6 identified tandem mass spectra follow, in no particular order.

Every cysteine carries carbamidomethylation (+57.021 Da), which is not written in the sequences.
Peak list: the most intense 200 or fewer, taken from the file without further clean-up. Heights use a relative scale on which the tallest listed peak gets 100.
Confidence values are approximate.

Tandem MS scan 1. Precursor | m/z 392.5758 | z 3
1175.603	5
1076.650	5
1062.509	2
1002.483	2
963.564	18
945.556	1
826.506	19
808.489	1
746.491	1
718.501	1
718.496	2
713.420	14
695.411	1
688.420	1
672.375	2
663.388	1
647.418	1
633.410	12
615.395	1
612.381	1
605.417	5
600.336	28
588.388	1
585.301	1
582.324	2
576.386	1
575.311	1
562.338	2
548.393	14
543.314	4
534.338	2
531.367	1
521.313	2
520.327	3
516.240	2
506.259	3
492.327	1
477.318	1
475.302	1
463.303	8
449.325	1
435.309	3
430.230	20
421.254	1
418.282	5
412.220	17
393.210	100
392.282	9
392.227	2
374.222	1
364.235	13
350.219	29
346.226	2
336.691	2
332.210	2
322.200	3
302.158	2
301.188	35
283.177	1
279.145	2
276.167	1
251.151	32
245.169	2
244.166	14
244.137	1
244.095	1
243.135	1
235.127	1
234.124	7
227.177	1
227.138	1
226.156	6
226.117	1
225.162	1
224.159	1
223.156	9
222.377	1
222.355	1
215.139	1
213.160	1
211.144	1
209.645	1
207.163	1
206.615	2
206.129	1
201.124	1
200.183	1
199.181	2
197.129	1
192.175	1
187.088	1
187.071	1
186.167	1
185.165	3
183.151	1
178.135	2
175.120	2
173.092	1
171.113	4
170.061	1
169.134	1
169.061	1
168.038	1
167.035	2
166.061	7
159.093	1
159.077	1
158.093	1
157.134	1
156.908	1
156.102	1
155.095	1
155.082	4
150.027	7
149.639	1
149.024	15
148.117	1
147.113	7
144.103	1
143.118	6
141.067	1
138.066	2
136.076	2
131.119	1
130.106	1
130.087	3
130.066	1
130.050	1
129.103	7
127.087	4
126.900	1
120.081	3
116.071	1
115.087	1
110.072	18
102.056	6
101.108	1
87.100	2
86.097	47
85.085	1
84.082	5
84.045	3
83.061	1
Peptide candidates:
  VLHLLGLEGPK - confident
Fragment matches:
84.045  imm(E-H2O)
84.082  imm(K-NH3)
85.085  imm(K-NH3) M+1
86.097  imm(L/I)
87.100  imm(L/I) M+1
101.108  imm(K)
102.056  imm(E)
110.072  imm(H)
127.087  int(GP-CO)
129.103  y1-H2O
130.087  y1-NH3
143.118  int(LG-CO)
147.113  y1
148.117  y1 M+1
155.082  int(GP)
159.077  int(EG-CO)
169.061  int(EG-H2O)
171.113  int(LG)
185.165  a2
186.167  a2 M+1
187.071  int(EG)
199.181  int(LL-CO)
200.183  int(LL-CO) M+1
206.615  y4-H2O(2+)
213.160  b2
215.139  int(LE-CO)
223.156  int(LH-CO)
224.159  int(LH-CO) M+1
225.162  int(LH-CO) M+2
226.156  y2-H2O
227.138  y2-NH3
227.177  int(LL)
243.135  int(LE)
244.166  y2
245.169  y2 M+1
251.151  int(LH)
283.177  y3-H2O
301.188  y3
332.210  b3-H2O
350.219  b3
364.235  int(LHL)
412.220  y4-H2O
421.254  int(HLLG)
430.230  y4
435.309  a4
463.303  b4
477.318  int(LHLL)
543.314  y5
548.393  a5
576.386  b5
582.324  y6-H2O
600.336  y6
605.417  a6
615.395  b6-H2O
633.410  b6
695.411  y7-H2O
713.420  y7
718.501  a7
746.491  b7
808.489  y8-H2O
826.506  y8
945.556  y9-H2O
963.564  y9
1076.650  y10

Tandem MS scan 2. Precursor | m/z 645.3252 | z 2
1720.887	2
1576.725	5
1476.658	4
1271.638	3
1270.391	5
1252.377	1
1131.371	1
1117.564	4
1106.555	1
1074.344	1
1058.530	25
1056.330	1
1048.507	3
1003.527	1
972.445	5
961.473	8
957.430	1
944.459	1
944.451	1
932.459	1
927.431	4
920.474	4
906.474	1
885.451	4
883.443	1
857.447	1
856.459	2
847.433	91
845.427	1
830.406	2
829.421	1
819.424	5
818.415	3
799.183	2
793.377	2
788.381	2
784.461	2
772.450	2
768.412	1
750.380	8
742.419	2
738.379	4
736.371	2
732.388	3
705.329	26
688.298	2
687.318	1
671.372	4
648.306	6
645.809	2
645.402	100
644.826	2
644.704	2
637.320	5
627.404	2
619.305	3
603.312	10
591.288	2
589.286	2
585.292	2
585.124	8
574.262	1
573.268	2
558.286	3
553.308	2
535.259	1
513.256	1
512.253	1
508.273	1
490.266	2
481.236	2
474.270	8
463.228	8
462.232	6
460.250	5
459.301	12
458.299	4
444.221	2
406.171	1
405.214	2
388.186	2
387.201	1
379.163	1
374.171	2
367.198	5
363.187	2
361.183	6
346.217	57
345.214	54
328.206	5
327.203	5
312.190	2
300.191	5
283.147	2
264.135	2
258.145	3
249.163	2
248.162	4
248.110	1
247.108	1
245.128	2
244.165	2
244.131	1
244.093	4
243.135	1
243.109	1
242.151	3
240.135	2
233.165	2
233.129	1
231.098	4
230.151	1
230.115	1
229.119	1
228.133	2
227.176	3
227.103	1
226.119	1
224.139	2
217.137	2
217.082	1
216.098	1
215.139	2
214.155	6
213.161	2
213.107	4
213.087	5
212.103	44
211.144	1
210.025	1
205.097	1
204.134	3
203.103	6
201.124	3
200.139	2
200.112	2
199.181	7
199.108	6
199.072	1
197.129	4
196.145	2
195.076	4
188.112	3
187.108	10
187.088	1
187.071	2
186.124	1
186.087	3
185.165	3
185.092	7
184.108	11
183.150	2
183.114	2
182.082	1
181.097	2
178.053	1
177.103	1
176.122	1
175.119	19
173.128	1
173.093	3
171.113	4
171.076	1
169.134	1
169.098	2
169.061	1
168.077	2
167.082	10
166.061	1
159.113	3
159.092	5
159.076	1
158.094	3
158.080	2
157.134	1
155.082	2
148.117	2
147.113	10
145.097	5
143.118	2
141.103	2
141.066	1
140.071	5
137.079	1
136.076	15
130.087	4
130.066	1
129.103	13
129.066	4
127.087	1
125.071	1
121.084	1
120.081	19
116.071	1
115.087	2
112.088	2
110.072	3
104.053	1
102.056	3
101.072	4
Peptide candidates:
  QLYFGQSVYGK - fairly confident
Fragment matches:
101.072  a1
120.081  imm(F)
121.084  imm(F) M+1
129.103  y1-H2O
130.087  y1-NH3
136.076  imm(Y)
137.079  imm(Y) M+1
147.113  y1
148.117  y1 M+1
186.124  y2-H2O
187.108  y2-NH3
188.112  y2-NH3 M+1
204.134  y2
214.155  a2
224.139  b2-H2O
242.151  b2
361.183  y7-NH3(2+)
367.198  y3
387.201  b3-H2O
388.186  b3-NH3
405.214  b3
535.259  b4-NH3
591.288  b5-H2O
738.379  y7
885.451  y8
1048.507  y9

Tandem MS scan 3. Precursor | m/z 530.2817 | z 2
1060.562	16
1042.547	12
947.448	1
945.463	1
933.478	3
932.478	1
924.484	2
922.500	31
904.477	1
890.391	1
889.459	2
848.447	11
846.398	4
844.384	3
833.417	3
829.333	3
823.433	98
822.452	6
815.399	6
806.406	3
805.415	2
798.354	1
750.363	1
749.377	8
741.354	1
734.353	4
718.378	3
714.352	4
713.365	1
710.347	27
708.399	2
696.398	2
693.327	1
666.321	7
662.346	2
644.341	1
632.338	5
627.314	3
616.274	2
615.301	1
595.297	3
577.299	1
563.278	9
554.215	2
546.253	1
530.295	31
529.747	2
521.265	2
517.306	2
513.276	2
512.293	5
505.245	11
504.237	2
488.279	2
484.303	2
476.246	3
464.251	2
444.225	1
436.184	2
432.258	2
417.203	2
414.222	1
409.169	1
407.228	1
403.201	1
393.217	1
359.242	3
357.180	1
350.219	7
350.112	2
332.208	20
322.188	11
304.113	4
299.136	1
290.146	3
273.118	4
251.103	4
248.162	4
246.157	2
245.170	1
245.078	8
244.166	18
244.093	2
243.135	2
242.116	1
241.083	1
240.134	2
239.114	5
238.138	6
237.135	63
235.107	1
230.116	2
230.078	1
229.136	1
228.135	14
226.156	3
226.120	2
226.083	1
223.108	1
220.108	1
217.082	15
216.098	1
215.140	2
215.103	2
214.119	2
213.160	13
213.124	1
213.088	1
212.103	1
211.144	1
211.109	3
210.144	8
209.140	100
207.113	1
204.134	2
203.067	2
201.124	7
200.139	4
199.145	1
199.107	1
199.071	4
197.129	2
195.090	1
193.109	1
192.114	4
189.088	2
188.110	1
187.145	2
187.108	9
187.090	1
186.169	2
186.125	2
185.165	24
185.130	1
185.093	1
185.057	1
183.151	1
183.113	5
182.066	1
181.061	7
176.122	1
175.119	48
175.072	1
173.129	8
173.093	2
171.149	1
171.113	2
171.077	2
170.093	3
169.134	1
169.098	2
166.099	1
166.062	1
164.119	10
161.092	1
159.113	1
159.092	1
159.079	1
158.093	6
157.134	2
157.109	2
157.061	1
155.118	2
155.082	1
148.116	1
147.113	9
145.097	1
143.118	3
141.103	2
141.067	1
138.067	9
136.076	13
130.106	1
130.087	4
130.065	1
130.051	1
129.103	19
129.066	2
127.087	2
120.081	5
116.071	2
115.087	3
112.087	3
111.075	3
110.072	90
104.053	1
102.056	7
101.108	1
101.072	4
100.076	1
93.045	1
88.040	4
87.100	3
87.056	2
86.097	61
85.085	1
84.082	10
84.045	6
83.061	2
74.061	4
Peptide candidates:
  HVIFSSVDR - confident
Fragment matches:
86.097  imm(L/I)
87.100  imm(L/I) M+1
88.040  imm(D)
110.072  imm(H)
111.075  imm(H) M+1
112.087  imm(R-NH3)
120.081  imm(F)
157.061  int(SS-H2O)
157.109  y1-H2O
158.093  y1-NH3
159.113  int(SV-CO)
169.098  int(SV-H2O)
175.072  int(SS)
175.119  y1
176.122  y1 M+1
185.165  int(VI-CO)
186.169  int(VI-CO) M+1
187.108  int(SV)
188.110  int(SV) M+1
207.113  int(FS-CO)
209.140  a2
210.144  a2 M+1
211.144  a2 M+2
213.160  int(VI)
215.103  int(VD)
230.116  y4-NH3(2+)
235.107  int(FS)
237.135  b2
238.138  b2 M+1
273.118  y2-NH3
290.146  y2
332.208  b3-H2O
350.219  b3
476.246  y4
546.253  y5-NH3
563.278  y5
693.327  y6-NH3
710.347  y6
805.415  y7-H2O
806.406  y7-NH3
823.433  y7
922.500  y8

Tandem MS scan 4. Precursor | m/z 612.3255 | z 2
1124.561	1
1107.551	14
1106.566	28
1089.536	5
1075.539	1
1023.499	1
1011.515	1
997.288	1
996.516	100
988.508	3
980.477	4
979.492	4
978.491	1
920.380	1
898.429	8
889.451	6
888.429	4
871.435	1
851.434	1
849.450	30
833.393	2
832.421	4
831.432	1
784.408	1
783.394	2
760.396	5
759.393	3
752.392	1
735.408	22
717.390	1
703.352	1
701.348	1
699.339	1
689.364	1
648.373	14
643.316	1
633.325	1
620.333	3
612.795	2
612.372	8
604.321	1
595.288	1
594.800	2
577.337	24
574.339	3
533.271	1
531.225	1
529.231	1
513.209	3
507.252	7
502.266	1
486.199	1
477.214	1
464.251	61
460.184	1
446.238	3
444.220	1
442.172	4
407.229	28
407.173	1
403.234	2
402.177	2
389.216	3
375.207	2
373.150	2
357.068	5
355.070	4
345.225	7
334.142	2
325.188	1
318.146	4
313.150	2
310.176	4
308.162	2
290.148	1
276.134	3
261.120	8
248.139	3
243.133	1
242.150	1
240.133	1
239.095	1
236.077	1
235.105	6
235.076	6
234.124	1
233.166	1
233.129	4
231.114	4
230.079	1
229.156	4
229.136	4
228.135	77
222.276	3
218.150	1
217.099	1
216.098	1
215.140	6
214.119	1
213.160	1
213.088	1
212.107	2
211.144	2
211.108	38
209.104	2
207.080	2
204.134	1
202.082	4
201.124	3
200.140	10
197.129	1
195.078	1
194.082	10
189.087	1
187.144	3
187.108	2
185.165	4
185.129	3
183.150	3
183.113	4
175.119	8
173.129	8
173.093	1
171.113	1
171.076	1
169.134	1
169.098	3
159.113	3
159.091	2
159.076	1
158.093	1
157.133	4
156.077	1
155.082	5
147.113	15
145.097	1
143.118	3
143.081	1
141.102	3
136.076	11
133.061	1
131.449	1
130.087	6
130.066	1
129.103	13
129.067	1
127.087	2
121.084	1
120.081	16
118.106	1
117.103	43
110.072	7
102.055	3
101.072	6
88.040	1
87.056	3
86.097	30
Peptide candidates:
  VQFNSALGPYK - confident
Fragment matches:
86.097  imm(L/I)
87.056  imm(N)
101.072  imm(Q)
120.081  imm(F)
121.084  imm(F) M+1
127.087  int(GP-CO)
129.103  y1-H2O
130.087  y1-NH3
136.076  imm(Y)
143.118  int(LG-CO)
147.113  y1
155.082  int(GP)
157.133  int(AL-CO)
159.076  int(SA)
171.113  int(LG)
185.129  int(AL)
200.140  a2
202.082  int(NS)
211.108  b2-NH3
228.135  b2
229.136  b2 M+1
242.150  int(ALG)
248.139  int(QF-CO)
276.134  int(QF)
310.176  y2
318.146  int(GPY)
375.207  b3
389.216  y3-H2O
407.229  y3
446.238  y4-H2O
464.251  y4
477.214  int(QFNS)
577.337  y5
648.373  y6
717.390  y7-H2O
735.408  y7
760.396  b7
831.432  y8-H2O
832.421  y8-NH3
849.450  y8
979.492  y9-NH3
996.516  y9
1106.566  y10-H2O
1107.551  y10-NH3

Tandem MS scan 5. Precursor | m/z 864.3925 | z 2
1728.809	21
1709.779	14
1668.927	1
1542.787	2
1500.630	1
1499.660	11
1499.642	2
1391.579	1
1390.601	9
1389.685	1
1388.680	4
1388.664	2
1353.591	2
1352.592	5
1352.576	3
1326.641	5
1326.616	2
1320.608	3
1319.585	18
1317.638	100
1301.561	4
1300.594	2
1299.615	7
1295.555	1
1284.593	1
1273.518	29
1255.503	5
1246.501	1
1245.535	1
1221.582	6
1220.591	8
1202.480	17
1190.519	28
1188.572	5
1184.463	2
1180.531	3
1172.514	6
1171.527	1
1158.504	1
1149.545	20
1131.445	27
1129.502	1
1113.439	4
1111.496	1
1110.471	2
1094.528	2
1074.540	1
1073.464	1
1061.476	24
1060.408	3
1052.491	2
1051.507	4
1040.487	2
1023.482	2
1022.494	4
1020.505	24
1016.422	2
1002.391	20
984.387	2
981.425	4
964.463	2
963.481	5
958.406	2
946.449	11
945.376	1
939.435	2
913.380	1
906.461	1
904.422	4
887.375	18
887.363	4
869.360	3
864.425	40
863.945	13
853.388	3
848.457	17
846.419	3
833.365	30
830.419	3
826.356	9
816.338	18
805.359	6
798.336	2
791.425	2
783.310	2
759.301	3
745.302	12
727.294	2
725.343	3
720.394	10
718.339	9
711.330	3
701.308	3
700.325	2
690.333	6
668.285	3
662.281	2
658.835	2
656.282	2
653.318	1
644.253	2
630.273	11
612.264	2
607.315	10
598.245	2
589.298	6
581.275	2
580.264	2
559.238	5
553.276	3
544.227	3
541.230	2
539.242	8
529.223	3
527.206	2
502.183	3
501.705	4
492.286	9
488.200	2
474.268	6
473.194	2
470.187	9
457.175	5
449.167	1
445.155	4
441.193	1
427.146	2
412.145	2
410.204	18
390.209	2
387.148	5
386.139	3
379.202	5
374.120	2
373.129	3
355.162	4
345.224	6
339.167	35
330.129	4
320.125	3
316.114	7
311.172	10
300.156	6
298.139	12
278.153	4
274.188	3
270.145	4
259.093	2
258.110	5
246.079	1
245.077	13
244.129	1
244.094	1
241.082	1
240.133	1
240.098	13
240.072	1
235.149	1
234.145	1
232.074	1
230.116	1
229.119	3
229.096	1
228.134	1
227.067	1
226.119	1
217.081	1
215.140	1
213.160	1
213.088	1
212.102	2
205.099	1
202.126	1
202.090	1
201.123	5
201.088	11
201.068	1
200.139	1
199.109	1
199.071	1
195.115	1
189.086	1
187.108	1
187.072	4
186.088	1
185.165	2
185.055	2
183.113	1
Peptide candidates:
  EVFGDEFVDHYGGTR - fairly confident
Fragment matches:
201.123  a2
202.126  a2 M+1
229.119  b2
390.209  y4
553.276  y5
668.285  y12-NH3(2+)
690.333  y6
805.359  y7
904.422  y8
1051.507  y9
1180.531  y10
1295.555  y11
1352.592  y12
1353.591  y12 M+1
1499.660  y13

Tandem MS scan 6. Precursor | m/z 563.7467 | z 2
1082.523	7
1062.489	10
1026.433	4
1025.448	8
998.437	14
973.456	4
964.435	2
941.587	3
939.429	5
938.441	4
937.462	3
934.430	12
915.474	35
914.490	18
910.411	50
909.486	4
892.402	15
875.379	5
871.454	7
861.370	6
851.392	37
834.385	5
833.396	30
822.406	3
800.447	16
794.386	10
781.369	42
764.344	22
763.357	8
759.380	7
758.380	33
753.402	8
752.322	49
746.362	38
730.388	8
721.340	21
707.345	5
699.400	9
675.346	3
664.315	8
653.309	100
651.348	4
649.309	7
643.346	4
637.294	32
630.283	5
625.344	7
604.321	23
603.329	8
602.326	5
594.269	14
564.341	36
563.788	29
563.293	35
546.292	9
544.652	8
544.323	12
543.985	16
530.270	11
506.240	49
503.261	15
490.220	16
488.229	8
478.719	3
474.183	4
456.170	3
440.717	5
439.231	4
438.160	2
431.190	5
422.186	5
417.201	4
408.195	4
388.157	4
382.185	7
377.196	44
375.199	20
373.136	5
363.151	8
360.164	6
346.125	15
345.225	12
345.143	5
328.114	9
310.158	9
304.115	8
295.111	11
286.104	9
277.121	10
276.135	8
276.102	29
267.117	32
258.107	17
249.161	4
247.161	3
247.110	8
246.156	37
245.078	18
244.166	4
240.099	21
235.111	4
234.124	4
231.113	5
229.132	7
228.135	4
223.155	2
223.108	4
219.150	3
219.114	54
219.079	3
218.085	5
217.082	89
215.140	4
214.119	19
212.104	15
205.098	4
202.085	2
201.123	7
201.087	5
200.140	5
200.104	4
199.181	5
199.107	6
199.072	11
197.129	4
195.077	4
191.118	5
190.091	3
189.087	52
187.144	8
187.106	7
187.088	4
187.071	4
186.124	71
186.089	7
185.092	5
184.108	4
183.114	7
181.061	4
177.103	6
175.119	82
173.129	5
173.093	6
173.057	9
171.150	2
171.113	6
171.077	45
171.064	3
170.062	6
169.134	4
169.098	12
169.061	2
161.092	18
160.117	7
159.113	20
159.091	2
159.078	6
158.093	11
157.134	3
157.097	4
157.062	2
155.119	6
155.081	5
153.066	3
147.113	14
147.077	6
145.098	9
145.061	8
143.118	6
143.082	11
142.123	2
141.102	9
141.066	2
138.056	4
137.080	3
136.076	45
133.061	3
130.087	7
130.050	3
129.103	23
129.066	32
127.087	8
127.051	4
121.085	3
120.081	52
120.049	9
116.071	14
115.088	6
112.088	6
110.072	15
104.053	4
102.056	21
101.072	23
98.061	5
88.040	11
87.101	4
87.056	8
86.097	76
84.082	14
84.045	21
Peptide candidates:
  TDEQFEMAR - confident
Fragment matches:
84.045  imm(E-H2O)
88.040  imm(D)
101.072  imm(Q)
102.056  imm(E)
104.053  imm(M)
112.088  imm(R-NH3)
120.081  imm(F)
121.085  imm(F) M+1
158.093  y1-NH3
175.119  y1
189.087  a2
190.091  a2 M+1
199.072  b2-H2O
217.082  b2
218.085  b2 M+1
229.132  y2-NH3
246.156  y2
247.161  y2 M+1
328.114  b3-H2O
346.125  b3
373.136  int(DEQ)
377.196  y3
382.185  y6-H2O(2+)
456.170  b4-H2O
474.183  b4
488.229  y4-H2O
506.240  y4
653.309  y5
763.357  y6-H2O
764.344  y6-NH3
781.369  y6
892.402  y7-H2O
910.411  y7

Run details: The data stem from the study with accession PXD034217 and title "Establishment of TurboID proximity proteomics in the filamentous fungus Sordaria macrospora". The sample under study is from Sordaria macrospora. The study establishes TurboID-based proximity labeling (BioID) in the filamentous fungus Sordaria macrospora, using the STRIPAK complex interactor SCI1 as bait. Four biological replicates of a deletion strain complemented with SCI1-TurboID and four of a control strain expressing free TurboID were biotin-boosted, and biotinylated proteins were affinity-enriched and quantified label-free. Mycelium ground in liquid nitrogen, lysed, SDS-denatured; biotinylated proteins enriched on Strep-Tactin Sepharose, short SDS-PAGE, in-gel trypsin digest, C18 StageTips; nanoLC C18 50 cm, Q Exactive HF, HCD, label-free quantification (MaxQuant). For digestion, trypsin was used. Instrument: Q Exactive HF. Note that fragments of known charge are reported as if singly charged.